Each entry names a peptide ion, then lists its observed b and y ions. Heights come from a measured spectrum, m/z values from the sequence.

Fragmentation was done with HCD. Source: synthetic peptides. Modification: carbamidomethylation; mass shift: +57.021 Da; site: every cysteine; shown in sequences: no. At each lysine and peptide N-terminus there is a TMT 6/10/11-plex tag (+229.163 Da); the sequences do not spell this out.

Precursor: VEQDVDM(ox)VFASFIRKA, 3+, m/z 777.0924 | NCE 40
302.2106[3] [y3++]
329.2386[51] [b1]
358.7527[4] [y4++]
432.2869[19] [y5++]
447.3128[30] [y2]
458.2812[45] [b2]
475.8029[7] [y6++]
511.3214[9] [y7++]
584.8557[16] [y8++]
603.4139[6] [y3]
634.3898[20] [y9++]
701.3668[100] [b4]
707.9075[6] [y10++]
716.4980[4] [y4]
800.4351[26] [b5]
863.5665[6] [y5]
915.4621[77] [b6]
950.5984[17] [y6]
1021.6356[20] [y7]
1062.4974[9] [b7]
1168.7040[29] [y8]
1267.7725[7] [y9]

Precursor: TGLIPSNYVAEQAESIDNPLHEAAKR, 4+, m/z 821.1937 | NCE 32
175.1190[5] [y1]
402.2505[2] [y5++]
470.7799[2] [y6++]
501.3234[15] [b3]
527.2966[1] [y12+++]
575.8483[14] [y8++]
593.9899[1] [y14+++]
603.4139[1] [y3]
614.4075[100] [b4]
632.8698[35] [y9++]
636.6761[1] [y15+++]
674.4510[5] [y4]
679.6902[1] [y16+++]
690.3833[25] [y10++]
703.3693[3] [y17+++]
736.3921[2] [y18+++]
746.9253[16] [y11++]
790.4413[46] [y12++]
798.4922[6] [b6]
803.4937[4] [y5]
854.9626[54] [y13++]
890.4812[68] [y14++]
912.5352[44] [b7]
940.5526[5] [y6]
954.5104[27] [y15++]
1019.0317[29] [y16++]
1036.5520[4] [b25+++]
1054.5503[59] [y17++]
1075.5985[27] [b8]
1104.0845[14] [y18++]
1150.6895[5] [y8]
1174.6670[14] [b9]
1185.6162[2] [y19++]
1245.7041[8] [b10]
1264.7323[3] [y9]
1374.7467[5] [b11]
1379.7593[2] [y10]

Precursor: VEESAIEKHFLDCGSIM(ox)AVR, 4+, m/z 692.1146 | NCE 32
175.1190[1] [y1]
494.6170[10] [b9+++]
543.6398[10] [b10+++]
581.3345[6] [b11+++]
587.3238[1] [b3]
619.6768[7] [b12+++]
672.8924[10] [b8++]
673.0203[2] [b13+++]
674.3558[2] [b4]
692.3760[100] [y6]
721.0381[1] [b15+++]
741.4219[6] [b9++]
745.3929[3] [b5]
749.3975[3] [y7]
858.4770[1] [b6]
909.4281[2] [y8]
1024.4551[3] [y9]
1137.5391[2] [y10]

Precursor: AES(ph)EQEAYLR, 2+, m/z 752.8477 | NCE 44
175.1190[100] [y1]
288.2030[16] [y2]
301.2073[37] [b1]
430.2499[34] [b2]
451.2664[11] [y3]
522.3035[37] [y4]
651.3461[5] [y5]
779.4046[12] [y6]
854.3494[4] [b5]
908.4472[5] [y7]

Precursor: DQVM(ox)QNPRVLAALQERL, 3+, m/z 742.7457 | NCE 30
132.1019[5] [y1]
288.2030[68] [y2]
345.1971[100] [b1]
417.2456[9] [y3]
473.2557[41] [b2]
572.3242[50] [b3]
607.8111[23] [b8++]
633.3881[73] [y11++]
657.3453[14] [b9++]
658.3882[14] [y5]
690.4095[23] [y12++]
713.8873[9] [b10++]
719.3596[23] [b4]
729.4254[45] [y6]
749.4059[36] [b11++]
754.4388[27] [y13++]
784.9244[59] [b12++]
800.4625[55] [y7]
827.9565[5] [y14++]
841.4665[36] [b13++]
847.4181[9] [b5]
877.4907[5] [y15++]
905.4958[23] [b14++]
913.5466[32] [y8]
941.5200[32] [y16++]
961.4611[23] [b6]
970.0171[18] [b15++]
1012.6149[23] [y9]

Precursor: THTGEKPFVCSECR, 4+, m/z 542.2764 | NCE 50
175.1190[82] [y1]
234.6420[36] [b2++]
285.1659[20] [b3++]
313.6766[20] [b4++]
331.2179[55] [b1]
335.1496[100] [y2]
371.5536[8] [b6+++]
378.1979[12] [b5++]
464.1922[7] [y3]
468.2768[49] [b2]
551.2242[23] [y4]
556.8268[12] [b6++]
569.3245[7] [b3]
626.3459[8] [b4]
711.2549[29] [y5]
755.3885[11] [b5]
810.3233[13] [y6]
957.3917[6] [y7]
1054.4445[6] [y8]

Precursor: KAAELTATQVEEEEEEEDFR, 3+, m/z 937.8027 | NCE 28
175.1190[9] [y1]
294.2177[1] [b1++]
322.1874[62] [y2]
329.7362[2] [b2++]
365.2548[5] [b3++]
429.7761[22] [b4++]
437.2143[9] [y3]
486.3181[24] [b5++]
536.8420[46] [b6++]
566.2569[10] [y4]
572.3605[57] [b7++]
587.4281[3] [b1]
622.8843[61] [b8++]
658.4652[1] [b2]
686.9136[100] [b9++]
695.2995[13] [y5]
720.2941[2] [y11++]
729.5023[2] [b3]
736.4479[70] [b10++]
784.3234[2] [y12++]
800.9692[42] [b11++]
824.3421[13] [y6]
834.8472[2] [y13++]
858.5449[5] [b4]
865.4905[24] [b12++]
930.0118[20] [b13++]
953.3847[16] [y7]
971.6290[6] [b5]
994.5330[10] [b14++]
1059.0543[8] [b15++]
1072.6766[6] [b6]
1082.4272[15] [y8]
1123.5757[4] [b16++]
1143.7137[7] [b7]
1188.0969[2] [b17++]
1211.4698[18] [y9]
1244.7615[5] [b8]
1245.6104[15] [b18++]
1319.1447[2] [b19++]
1340.5125[27] [y10]
1372.8201[3] [b9]
1439.5809[15] [y11]
1567.6394[4] [y12]
1668.6871[3] [y13]
1739.7242[1] [y14]

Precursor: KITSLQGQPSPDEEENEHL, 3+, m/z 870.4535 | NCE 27
269.1608[16] [y2]
350.7597[1] [b2++]
398.2034[2] [y3]
401.2836[2] [b3++]
444.7996[3] [b4++]
501.3416[9] [b5++]
512.2463[3] [y4]
556.2305[9] [y9++]
565.3709[22] [b6++]
587.4281[1] [b1]
593.8817[12] [b7++]
599.7466[1] [y10++]
641.2889[3] [y5]
648.2729[16] [y11++]
657.9109[100] [b8++]
706.4373[2] [b9++]
749.9533[16] [b10++]
770.3315[2] [y6]
801.5599[1] [b3]
855.9932[5] [b12++]
888.5919[1] [b4]
899.3741[3] [y7]
920.5145[2] [b13++]
985.0358[2] [b14++]
1001.6760[2] [b5]
1049.5570[2] [b15++]
1106.5785[2] [b16++]
1111.4539[8] [y9]
1129.7345[2] [b6]
1171.0999[7] [b17++]
1186.7560[2] [b7]
1198.4858[2] [y10]
1295.5386[14] [y11]
1314.8146[6] [b8]
1480.6187[1] [y13]

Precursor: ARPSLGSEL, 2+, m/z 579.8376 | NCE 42
132.1019[68] [y1]
261.1445[8] [y2]
301.2073[27] [b1]
321.2003[25] [b4++]
348.1765[5] [y3]
377.7423[10] [b5++]
405.1980[5] [y4]
406.2530[37] [b6++]
449.7690[56] [b7++]
457.3084[32] [b2]
514.2903[100] [b8++]
518.2820[5] [y5]
641.3932[10] [b4]
702.3668[24] [y7]
754.4773[7] [b5]
811.4988[17] [b6]
858.4680[8] [y8]
898.5308[15] [b7]
1027.5734[7] [b8]

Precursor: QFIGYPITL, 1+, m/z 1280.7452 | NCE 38
233.1496[4] [y2]
358.2288[100] [b1]
443.2864[4] [y4]
505.2972[94] [b2]
618.3813[39] [b3]
675.4027[78] [b4]
838.4661[22] [b5]
935.5188[2] [b6]
1048.6029[2] [b7]